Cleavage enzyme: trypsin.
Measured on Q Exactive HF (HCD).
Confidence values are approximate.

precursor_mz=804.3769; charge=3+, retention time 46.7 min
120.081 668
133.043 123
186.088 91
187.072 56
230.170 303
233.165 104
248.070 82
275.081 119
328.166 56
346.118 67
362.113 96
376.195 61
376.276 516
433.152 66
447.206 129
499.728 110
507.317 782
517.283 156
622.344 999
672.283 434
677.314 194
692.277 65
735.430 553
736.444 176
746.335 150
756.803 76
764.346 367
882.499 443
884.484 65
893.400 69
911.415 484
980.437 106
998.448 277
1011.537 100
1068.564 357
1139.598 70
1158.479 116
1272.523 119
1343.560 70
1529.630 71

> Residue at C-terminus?
Lysine [K].

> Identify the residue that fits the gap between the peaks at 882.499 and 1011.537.
Between the peaks lies a gap of 129.038, matching glutamate (E), for which the residue mass is 129.043.

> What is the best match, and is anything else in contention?
* [TMT6plex]-GTEC[Carbamidomethyl]SFSC[Carbamidomethyl]NAGEFLDMK[TMT6plex] [0.99]

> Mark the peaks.
y3 622.34; y2 507.32; F immonium 120.08; y4 735.43; y1 376.28; b6 911.42; y5 882.50; b5 764.35; y7 1068.56; intact tag 230.17; b7 998.45; b4 677.31; b3 517.28; b5-H2O 746.34; C(cam) immonium 133.04; b9 1272.52; internal C[Carbamidomethyl]N 275.08; b8 1158.48; b7-H2O 980.44; y6 1011.54; internal SC[Carbamidomethyl]N 362.11; internal NA 186.09; internal C[Carbamidomethyl]S 248.07; b12 1529.63; b10 1343.56; y8 1139.60; b6-H2O 893.40; internal C[Carbamidomethyl]NA 346.12; internal SC[Carbamidomethyl]NA 433.15; internal GE 187.07

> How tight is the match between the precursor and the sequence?
That is an error of +3.3 ppm, since the calculated m/z is 804.3742.

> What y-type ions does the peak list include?
y1, y2, y3, y4, y5, y6, y7 and y8.